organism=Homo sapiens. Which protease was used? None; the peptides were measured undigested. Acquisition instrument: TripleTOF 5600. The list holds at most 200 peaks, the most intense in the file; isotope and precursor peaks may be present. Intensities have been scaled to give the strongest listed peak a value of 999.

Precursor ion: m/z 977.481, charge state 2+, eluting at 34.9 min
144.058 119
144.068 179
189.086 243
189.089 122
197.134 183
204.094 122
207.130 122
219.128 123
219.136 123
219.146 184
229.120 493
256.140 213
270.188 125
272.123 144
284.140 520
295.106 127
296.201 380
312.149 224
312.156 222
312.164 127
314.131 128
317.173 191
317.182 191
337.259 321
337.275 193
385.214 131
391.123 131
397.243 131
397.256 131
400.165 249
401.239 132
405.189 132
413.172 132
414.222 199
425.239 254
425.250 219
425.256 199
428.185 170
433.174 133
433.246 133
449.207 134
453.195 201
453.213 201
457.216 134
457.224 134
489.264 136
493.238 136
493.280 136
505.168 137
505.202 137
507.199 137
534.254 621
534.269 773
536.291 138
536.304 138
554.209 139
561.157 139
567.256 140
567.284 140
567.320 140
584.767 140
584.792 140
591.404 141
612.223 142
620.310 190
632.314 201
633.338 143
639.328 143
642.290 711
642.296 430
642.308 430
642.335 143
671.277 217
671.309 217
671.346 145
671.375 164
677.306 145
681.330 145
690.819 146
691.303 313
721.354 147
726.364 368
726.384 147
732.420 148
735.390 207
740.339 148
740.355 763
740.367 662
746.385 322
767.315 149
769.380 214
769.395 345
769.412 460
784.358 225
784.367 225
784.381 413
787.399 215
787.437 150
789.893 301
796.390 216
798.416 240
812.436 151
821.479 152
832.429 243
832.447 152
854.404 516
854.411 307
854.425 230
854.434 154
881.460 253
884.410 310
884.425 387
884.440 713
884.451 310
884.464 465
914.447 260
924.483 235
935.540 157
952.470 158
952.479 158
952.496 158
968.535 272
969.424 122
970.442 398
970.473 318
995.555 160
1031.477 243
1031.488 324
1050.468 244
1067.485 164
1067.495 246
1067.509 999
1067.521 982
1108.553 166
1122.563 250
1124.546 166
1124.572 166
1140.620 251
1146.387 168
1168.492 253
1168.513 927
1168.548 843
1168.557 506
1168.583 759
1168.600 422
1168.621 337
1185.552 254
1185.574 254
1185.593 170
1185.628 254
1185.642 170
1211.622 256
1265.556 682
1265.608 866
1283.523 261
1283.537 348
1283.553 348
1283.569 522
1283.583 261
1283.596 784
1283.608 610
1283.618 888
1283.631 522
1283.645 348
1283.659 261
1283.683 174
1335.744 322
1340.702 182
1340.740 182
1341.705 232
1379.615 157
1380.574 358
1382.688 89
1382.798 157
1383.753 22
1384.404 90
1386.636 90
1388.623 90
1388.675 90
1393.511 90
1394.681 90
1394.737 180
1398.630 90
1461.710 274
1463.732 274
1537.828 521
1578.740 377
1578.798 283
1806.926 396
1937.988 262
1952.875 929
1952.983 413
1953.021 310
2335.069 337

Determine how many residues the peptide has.
Its length is 16 residues.

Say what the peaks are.
671.38 y6
1185.55 y10
314.13 b3 +DTP
769.40 b6 +WLR
884.43 b7 +D
1031.49 b8 +F
1168.56 b9 +H
584.79 b9(2+)
1283.58 b10 +D
642.30 b10(2+)
690.82 b11(2+) +P
740.36 b12(2+) +V
1578.80 b13 +V
789.89 b13(2+)
854.41 b14(2+) +E
229.12 y2-H2O
457.22 y4-H2O
453.21 y8-H2O(2+)
1265.56 b10-H2O
1461.71 b12-H2O
189.09 a2

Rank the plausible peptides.
DTPWLRDFHDPVVEVE 99%

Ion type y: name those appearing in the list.
y6 and y10.

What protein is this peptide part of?
CMRF35-like molecule 8 (CD300A, Q9UGN4), residues 106 to 121.